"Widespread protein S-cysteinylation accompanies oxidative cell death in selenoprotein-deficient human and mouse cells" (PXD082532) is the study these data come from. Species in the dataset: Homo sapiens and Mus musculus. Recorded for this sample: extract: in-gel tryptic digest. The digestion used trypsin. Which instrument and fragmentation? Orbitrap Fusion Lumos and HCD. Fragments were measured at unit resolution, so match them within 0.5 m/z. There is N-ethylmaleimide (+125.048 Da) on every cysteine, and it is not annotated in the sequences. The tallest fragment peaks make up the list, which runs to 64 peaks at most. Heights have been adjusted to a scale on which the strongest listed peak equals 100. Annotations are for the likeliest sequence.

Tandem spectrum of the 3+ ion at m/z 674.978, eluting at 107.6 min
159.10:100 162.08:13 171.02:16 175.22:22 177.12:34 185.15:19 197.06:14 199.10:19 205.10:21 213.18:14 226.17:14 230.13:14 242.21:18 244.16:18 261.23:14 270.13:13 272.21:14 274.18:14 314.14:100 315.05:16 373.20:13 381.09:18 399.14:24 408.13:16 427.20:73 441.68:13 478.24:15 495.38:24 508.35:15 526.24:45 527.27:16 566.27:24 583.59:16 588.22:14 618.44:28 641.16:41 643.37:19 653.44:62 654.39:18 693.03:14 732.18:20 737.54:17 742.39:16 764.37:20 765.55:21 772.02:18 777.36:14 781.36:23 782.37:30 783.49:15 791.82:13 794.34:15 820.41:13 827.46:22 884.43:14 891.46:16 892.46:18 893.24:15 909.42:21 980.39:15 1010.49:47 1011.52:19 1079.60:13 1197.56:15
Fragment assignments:
159.10	imm W
171.02	a2
199.10	b2
314.14	b3
408.13	y3
427.20	b4
478.24	y4-NH3
495.38	y4
526.24	b5
527.27	b5 M+1
566.27	y5
641.16	b6
653.44	y6
654.39	y6 M+1
764.37	y7-NH3
781.36	y7
827.46	b7
891.46	y8-H2O
892.46	y8-NH3
909.42	y8
1010.49	y9
1011.52	y9 M+1
Candidate sequences:
1. (+26)-DGDLVDWWTQQSASNFK (prob. 90%)
PTMs: an acetaldehyde adduct on the N-terminus; Calculated mass: 2021.9119 Da; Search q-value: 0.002; Protein: Neprilysin (MME, P08473); Protein's organism: Homo sapiens; Observed mass: 2021.912 Da; Residues whose order the peaks leave open: D1-G2, N15-K17